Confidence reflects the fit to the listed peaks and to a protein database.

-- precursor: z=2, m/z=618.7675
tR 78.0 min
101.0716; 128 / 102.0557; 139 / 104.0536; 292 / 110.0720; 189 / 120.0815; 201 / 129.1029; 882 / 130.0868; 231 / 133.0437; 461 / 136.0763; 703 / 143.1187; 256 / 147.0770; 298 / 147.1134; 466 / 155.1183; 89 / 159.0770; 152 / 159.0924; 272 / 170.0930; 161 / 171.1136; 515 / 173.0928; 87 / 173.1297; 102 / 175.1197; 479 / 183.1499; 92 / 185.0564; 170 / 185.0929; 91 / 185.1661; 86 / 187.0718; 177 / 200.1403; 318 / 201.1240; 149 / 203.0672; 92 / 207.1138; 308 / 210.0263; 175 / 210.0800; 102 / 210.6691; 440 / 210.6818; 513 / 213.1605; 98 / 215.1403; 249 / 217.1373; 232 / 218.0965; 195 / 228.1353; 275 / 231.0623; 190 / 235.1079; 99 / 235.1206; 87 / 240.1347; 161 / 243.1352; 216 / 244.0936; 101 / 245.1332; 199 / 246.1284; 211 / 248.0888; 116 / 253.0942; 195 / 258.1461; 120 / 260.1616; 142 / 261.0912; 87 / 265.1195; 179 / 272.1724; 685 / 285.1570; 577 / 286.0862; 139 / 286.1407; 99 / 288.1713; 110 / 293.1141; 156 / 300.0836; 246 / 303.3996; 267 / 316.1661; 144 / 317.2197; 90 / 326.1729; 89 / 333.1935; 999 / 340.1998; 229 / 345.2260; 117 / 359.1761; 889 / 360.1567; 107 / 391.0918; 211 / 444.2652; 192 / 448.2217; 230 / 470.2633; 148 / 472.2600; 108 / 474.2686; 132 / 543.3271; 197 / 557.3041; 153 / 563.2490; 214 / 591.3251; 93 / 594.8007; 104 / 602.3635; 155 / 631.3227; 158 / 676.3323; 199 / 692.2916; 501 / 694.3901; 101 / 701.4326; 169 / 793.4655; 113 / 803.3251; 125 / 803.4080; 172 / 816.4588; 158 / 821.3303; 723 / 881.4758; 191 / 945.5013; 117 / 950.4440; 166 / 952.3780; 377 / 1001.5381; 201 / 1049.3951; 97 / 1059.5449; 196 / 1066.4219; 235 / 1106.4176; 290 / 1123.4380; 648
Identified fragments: 333.19 [y2], 129.10 [y1-H2O], 821.33 [y6], 1123.44 [y9], 285.16 [b3], 171.11 [b2], 692.29 [y5], 147.11 [y1], 952.38 [y7], 104.05 [imm(M)], 1106.42 [y9-NH3], 159.09 [imm(W)], 143.12 [a2], 1066.42 [y8], 130.09 [y1-NH3], 448.22 [y3], 563.25 [y4], 316.17 [y2-NH3], 102.06 [imm(E)], 803.33 [y6-H2O], 1049.40 [y8-NH3]
Proposed peptides:
  LGNMEEDDWK, 99%
Precursor error: +6.1 ppm
Cleavages seen: 9 of 9
Protein match: Succinate dehydrogenase [ubiquinone] flavoprotein subunit, mitochondrial (SdhA, Q94523)
Location: 108-117
Measured neutral mass: 1235.520 Da
Residues the ladder does not order: none

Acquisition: The sample under study is from Drosophila melanogaster. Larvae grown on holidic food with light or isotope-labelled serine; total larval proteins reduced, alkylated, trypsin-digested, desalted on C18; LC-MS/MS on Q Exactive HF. Cleavage enzyme: trypsin. Tandem mass spectra were obtained by HCD.